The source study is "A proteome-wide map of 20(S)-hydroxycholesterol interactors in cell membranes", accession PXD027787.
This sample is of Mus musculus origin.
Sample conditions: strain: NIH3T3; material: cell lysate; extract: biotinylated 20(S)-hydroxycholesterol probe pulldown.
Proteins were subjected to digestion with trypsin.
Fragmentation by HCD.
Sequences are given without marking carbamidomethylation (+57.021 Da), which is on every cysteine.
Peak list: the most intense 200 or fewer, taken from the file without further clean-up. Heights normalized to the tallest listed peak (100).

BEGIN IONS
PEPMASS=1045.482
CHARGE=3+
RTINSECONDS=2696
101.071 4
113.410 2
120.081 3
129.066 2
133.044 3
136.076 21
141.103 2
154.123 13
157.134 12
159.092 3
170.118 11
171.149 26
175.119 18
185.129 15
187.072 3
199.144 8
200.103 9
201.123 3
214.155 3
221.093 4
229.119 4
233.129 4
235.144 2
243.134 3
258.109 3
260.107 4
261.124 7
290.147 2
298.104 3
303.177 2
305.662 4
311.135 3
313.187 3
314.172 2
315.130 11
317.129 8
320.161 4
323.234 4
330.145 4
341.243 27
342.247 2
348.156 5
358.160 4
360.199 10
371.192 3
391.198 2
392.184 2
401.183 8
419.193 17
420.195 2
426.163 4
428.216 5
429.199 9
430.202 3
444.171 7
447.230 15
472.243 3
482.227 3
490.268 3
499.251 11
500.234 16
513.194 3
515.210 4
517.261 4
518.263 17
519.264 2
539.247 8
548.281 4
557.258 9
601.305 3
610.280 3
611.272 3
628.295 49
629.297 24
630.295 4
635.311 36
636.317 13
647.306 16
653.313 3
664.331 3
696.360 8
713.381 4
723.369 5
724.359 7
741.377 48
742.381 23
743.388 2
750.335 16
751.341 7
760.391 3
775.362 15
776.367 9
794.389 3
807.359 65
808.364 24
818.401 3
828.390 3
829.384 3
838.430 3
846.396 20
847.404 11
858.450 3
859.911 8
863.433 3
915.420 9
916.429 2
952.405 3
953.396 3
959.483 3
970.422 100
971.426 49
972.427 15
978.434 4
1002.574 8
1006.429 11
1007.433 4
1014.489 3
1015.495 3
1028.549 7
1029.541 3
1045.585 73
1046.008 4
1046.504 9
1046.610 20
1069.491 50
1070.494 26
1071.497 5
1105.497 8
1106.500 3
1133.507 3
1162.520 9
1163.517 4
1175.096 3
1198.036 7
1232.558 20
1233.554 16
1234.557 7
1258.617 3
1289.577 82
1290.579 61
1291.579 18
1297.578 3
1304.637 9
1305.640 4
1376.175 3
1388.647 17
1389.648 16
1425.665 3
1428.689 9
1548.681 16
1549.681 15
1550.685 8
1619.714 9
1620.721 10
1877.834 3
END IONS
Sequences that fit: {"ALEDAQIPYSAVEQACVGYVYGDSTSGQR": "99%"}
Explained intensity: 69%
Backbone bonds with an ion: 22 of 28
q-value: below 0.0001
From protein: Sterol carrier protein 2 (Scp2, P32020)
Organism: Mus musculus
Neutral mass: 3133.424 Da
Stretches of unproven order: A1-L2, Y9-Q14
Identified fragments: [(101.071, "Q immonium"), (133.044, "C(cam) immonium"), (136.076, "Y immonium"), (157.134, "a2"), (175.119, "y1"), (185.129, "b2"), (187.072, "int DA"), (200.103, "int AQ"), (201.123, "int VE-CO"), (221.093, "int GY"), (229.119, "int VE"), (233.129, "int PY-CO"), (243.134, "int LE"), (258.109, "int EQ"), (260.107, "int CV"), (261.124, "int PY"), (303.177, "y2"), (313.187, "int AQI"), (314.172, "b3"), (315.130, "int DAQ"), (317.129, "int CVG"), (320.161, "int VGY"), (330.145, "int PYS-H2O"), (348.156, "int PYS"), (358.160, "int LED"), (360.199, "y3"), (419.193, "int PYSA"), (420.195, "int PYSA M+1"), (428.216, "int DAQI"), (429.199, "b4"), (430.202, "b4 M+1"), (444.171, "int EDAQ"), (447.230, "y4"), (472.243, "a5"), (482.227, "b5-H2O"), (500.234, "b5"), (518.263, "int PYSAV"), (519.264, "int PYSAV M+1"), (548.281, "y5"), (610.280, "b6-H2O"), (611.272, "b6-NH3"), (628.295, "b6"), (629.297, "b6 M+1"), (630.295, "b6 M+2"), (635.311, "y6"), (636.317, "y6 M+1"), (647.306, "int PYSAVE"), (713.381, "a7"), (723.369, "b7-H2O"), (741.377, "b7"), (742.381, "b7 M+1"), (743.388, "b7 M+2"), (750.335, "y7"), (751.341, "y7 M+1"), (807.359, "y8"), (808.364, "y8 M+1"), (838.430, "b8"), (952.405, "y9-H2O"), (953.396, "y9-NH3"), (970.422, "y9"), (971.426, "y9 M+1"), (972.427, "y9 M+2"), (1069.491, "y10"), (1070.494, "y10 M+1"), (1071.497, "y10 M+2"), (1232.558, "y11"), (1233.554, "y11 M+1"), (1234.557, "y11 M+2"), (1289.577, "y12"), (1290.579, "y12 M+1"), (1291.579, "y12 M+2"), (1388.647, "y13"), (1389.648, "y13 M+1"), (1548.681, "y14"), (1549.681, "y14 M+1"), (1550.685, "y14 M+2"), (1619.714, "y15"), (1620.721, "y15 M+1")]